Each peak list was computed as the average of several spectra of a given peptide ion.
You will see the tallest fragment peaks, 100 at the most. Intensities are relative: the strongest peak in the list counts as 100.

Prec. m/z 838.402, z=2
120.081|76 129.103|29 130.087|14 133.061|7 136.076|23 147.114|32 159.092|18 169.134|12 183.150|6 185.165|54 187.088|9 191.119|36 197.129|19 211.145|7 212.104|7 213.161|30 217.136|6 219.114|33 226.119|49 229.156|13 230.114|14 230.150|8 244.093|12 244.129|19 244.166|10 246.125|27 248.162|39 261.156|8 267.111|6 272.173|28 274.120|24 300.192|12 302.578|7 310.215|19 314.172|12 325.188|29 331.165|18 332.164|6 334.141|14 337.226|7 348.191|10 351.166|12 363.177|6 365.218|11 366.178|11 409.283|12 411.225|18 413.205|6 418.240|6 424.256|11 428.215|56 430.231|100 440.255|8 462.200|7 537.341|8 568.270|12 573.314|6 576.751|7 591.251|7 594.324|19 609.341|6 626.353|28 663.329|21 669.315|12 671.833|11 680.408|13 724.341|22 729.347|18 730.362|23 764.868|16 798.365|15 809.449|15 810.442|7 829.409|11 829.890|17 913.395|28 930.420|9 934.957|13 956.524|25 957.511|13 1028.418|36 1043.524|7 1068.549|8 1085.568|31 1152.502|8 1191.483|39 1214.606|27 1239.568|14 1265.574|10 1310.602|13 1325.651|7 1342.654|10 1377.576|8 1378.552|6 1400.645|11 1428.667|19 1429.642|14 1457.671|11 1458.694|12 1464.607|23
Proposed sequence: FADQEEFERLYTK (99%)
Mods: none
Explained intensity: 38%
Bonds covered: 12 of 12
Stretches of unproven order: none
What each peak is: 147.114 -> y1+; 248.162 -> y2+; 411.225 -> y3+; 680.408 -> y5+; 809.449 -> y6+; 956.524 -> y7+; 1085.568 -> y8+; 1214.606 -> y9+; 1342.654 -> y10+; 671.833 -> y10++; 1457.671 -> y11+; 729.347 -> y11++; 764.868 -> y12++; 219.114 -> b2+; 334.141 -> b3+; 462.200 -> b4+; 591.251 -> b5+; 1152.502 -> b9+; 576.751 -> b9++; 1265.574 -> b10+; 1428.667 -> b11+; 129.103 -> y1-H2O+; 130.087 -> y1-NH3+; 230.150 -> y2-H2O+; 1068.549 -> y8-NH3+; 1325.651 -> y10-NH3+; 663.329 -> y10-NH3++; 191.119 -> a2+; 1400.645 -> a11+; 829.409 -> precursor-H2O++; 829.890 -> precursor-NH3++; 120.081 -> immonium F; 136.076 -> immonium Y; 810.442 -> y6+ iso1; 957.511 -> y7+ iso1; 1458.694 -> y11+ iso1

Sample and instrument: The sample under study is from Escherichia coli. The fragments were produced by HCD.